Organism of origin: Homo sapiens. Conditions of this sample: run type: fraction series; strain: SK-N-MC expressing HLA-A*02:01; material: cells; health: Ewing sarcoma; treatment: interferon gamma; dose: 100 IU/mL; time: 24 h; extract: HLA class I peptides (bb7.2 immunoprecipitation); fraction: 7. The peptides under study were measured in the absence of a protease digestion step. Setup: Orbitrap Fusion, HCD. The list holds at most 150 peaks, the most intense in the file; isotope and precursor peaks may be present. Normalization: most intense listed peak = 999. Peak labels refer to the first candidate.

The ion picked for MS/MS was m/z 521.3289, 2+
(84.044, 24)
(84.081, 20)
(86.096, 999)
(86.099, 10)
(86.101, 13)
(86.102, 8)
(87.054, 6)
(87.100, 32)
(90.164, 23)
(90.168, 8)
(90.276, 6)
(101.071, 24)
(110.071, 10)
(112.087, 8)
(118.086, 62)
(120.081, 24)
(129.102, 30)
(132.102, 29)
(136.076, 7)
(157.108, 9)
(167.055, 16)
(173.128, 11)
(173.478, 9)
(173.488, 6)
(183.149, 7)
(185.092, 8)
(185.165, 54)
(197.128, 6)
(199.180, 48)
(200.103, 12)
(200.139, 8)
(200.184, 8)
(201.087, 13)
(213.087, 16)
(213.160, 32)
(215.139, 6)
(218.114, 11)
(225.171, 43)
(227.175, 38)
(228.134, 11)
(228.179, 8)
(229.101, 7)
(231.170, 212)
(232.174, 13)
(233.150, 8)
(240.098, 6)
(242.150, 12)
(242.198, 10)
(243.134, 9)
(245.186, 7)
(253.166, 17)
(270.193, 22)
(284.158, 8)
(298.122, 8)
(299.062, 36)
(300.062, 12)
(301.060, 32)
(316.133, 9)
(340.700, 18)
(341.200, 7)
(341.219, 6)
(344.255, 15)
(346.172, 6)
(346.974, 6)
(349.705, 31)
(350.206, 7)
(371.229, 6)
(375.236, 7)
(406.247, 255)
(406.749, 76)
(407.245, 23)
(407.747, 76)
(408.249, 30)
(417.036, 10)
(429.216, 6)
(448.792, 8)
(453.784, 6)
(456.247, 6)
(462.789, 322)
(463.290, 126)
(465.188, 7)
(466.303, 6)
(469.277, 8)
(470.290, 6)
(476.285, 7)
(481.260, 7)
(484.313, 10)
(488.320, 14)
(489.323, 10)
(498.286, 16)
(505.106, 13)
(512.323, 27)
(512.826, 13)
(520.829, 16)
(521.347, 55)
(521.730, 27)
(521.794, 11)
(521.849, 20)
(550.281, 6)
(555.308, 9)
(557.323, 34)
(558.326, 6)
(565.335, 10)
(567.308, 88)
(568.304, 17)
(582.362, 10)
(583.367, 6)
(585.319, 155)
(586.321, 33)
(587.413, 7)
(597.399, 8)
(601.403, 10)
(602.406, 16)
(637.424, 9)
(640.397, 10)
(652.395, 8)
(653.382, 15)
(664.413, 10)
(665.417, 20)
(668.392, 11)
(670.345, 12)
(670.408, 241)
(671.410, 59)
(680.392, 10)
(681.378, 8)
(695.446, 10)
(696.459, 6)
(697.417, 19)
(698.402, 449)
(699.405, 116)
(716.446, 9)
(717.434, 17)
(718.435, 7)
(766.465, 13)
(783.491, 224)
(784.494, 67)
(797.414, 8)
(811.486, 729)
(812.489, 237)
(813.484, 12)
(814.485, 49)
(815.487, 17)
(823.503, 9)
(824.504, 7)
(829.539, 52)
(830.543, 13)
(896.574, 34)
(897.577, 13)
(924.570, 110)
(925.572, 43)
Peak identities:
- 118.086: y1
- 231.170: y2
- 344.255: y3
- 270.193: b2
- 498.286: b4
- 585.319: b5
- 698.402: b6
- 349.705: b6++
- 811.486: b7
- 406.247: b7++
- 924.570: b8
- 462.789: b8++
- 213.160: y2-H2O
- 253.166: b2-NH3
- 481.260: b4-NH3
- 567.308: b5-H2O
- 284.158: b5-H2O++
- 680.392: b6-H2O
- 681.378: b6-NH3
- 340.700: b6-H2O++
- 453.784: b8-H2O++
- 242.198: a2
- 470.290: a4
- 557.323: a5
- 670.408: a6
- 783.491: a7
- 896.574: a8
- 512.323: parent-H2O++
- 199.180: internal II-CO
- 227.175: internal II
- 229.101: internal PM
- 298.122: internal PMS-H2O
- 316.133: internal PMS
- 429.216: internal LPMS
- 86.096: imm(L/I)
- 112.087: imm(R-NH3)
- 200.184: internal II-CO iso1
- 228.179: internal II iso1
- 232.174: y2 iso1
- 341.200: b6-H2O++ iso1
- 350.206: b6++ iso1
- 406.749: b7++ iso1
- 463.290: b8++ iso1
- 512.826: parent-H2O++ iso1
- 558.326: a5 iso1
- 586.321: b5 iso1
- 671.410: a6 iso1
- 699.405: b6 iso1
- 784.494: a7 iso1
- 812.489: b7 iso1
- 897.577: a8 iso1
- 925.572: b8 iso1
Candidate peptides:
  RLPMSIIIV (very high, 99%)
Matched intensity: 78%; Residues the ladder does not order: R1-L2, P3-M4